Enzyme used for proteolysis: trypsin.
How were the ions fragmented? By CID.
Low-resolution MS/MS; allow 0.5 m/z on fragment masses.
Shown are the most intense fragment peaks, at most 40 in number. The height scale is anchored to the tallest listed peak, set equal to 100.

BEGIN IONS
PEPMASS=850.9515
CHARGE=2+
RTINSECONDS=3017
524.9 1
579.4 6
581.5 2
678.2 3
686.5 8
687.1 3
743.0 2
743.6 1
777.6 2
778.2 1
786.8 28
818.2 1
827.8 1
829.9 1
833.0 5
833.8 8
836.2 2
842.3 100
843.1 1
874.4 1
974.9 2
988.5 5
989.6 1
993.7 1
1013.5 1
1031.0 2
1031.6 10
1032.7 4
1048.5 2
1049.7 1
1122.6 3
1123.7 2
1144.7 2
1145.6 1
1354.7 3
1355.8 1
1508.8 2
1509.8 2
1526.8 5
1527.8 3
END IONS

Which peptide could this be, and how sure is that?
1. ESIPIIPSREFQER - 99%

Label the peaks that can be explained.
579.4 → y4
1048.5 → y8
686.5 → y11++
786.8 → y13++
1122.6 → b10
1526.8 → b13
1031.6 → y8-NH3
1144.7 → y9-NH3
1354.7 → y11-NH3
842.3 → precursor-H2O++
1032.7 → y8-NH3 M+1
1049.7 → y8 M+1
1123.7 → b10 M+1
1145.6 → y9-NH3 M+1
1355.8 → y11-NH3 M+1
1527.8 → b13 M+1

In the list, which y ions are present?
y4, y8, y11 and y13.

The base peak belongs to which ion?
m/z 842.3 is identified as precursor-H2O++, representing the whole peptide after loss of water.